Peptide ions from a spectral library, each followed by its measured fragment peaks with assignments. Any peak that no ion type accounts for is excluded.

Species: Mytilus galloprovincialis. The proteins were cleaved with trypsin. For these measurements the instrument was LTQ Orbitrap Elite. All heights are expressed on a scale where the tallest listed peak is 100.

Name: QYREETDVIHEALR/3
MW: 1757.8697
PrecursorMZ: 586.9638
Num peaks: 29
101.070 4 a1
102.055 3 imm E
110.071 35 imm H
112.087 3 imm R-NH3
136.075 3 imm Y
158.092 4 y1-NH3
175.119 17 y1
239.113 3 internal-HE-CO
264.134 5 a2
267.109 8 internal-HE
271.177 5 y2-NH3
288.203 2 y2
320.134 3 internal-HEA-H2O
338.144 4 internal-HEA
359.240 10 y3
451.229 4 internal-IHEA
488.283 29 y4
560.248 4 b4-NH3
608.314 5 y5-NH3
625.343 41 y5
689.289 5 b5-NH3
738.423 9 y6
837.493 3 y7
904.377 6 b7-H2O
905.366 10 b7-NH3
922.390 100 b7
993.458 3 a8
1004.440 5 b8-NH3
1021.466 10 b8
Confidence: 99%